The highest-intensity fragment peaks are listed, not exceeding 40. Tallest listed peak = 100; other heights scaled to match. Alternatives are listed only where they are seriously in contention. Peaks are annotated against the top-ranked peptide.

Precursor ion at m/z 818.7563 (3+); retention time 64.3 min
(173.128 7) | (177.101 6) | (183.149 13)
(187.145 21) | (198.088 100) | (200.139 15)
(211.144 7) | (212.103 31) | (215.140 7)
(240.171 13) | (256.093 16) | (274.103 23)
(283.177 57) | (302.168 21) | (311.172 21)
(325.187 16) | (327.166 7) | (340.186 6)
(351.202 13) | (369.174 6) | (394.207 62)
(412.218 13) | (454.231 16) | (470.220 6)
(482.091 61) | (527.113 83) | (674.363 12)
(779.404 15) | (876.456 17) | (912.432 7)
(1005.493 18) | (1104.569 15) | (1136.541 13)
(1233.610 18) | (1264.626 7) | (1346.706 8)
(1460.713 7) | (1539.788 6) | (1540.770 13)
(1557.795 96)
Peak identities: 187.145 IT-CO internal | 198.088 b(2) | 212.103 PN internal | 215.140 IT internal | 256.093 GDT-H2O internal | 274.103 GDT internal | 283.177 a(3) | 311.172 b(3) | 325.187 PNL internal | 394.207 b(4)-H2O | 412.218 b(4) | 454.231 PNLE internal | 674.363 y(5) | 779.404 y(13)(2+) | 876.456 y(7) | 1005.493 y(8) | 1104.569 y(9) | 1233.610 y(10) | 1346.706 y(11) | 1539.788 y(13)-H2O | 1540.770 y(13)-NH3 | 1557.795 y(13)
Putative IDs:
1. (+43.01)-PGITLGDTVPNLEVETTHDKFK, 85%
Precursor error: +1.3 ppm
Intensity explained: 67%
Backbone bonds with an ion: 10 of 21
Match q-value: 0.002
Measured neutral mass: 2453.247 Da
Residues the ladder does not order: P1-G2, L5-V9, P10-N11, H18-K22

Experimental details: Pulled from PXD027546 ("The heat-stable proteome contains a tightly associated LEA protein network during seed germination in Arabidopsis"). The sample was prepared from Arabidopsis thaliana. The study follows Arabidopsis seed germination over 72 hours, from dry seed through 24, 36, 48, 60 and 72 hours after imbibition. It focuses on the heat-stable proteome, including late embryogenesis abundant proteins, alongside primary metabolites. Three biological replicates per time point were used for proteomics. Recorded for this sample: strain: Col-0; genotype: wild type; extract: heat-stable protein fraction. Digestion: trypsin. Peptides were fragmented with HCD and the spectra were recorded on Q Exactive HF.